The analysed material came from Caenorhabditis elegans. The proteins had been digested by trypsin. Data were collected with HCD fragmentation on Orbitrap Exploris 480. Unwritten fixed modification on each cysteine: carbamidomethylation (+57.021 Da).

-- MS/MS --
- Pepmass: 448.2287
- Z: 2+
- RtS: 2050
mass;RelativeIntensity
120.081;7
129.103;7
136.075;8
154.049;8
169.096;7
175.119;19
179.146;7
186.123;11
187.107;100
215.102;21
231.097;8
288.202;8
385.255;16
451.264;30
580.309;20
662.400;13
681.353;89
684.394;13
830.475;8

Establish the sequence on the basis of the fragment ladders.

The 2+ precursor ion, m/z 448.2287, has neutral mass 894.443 Da.

y series (read from the C-terminus; start 19.018, water plus a proton):
y1 175.119: +156.101 = R
y2 288.202: +113.083 = L/I
y3 451.264: +163.062 = Y
y4 580.309: +129.045 = E
y5 681.353: +101.044 = T
What remains between the final y ion and the whole peptide (MH+)? 214.10 = a gap that fits D + V (order open)

Partial sequence: {214.10}TEYLR. L = Leu or Ile.

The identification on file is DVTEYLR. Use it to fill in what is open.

DV weighs 214.095, for the gap of 214.10.
Its calculated mass is 894.445 Da, and the precursor gives 894.443.

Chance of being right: 99%
Explained peaks: 187.11 a2+; 681.35 y5+; 451.26 y3+; 215.10 b2+; 580.31 y4+; 175.12 y1+; 288.20 y2+; 231.10 int(TE); 136.08 Imm-Y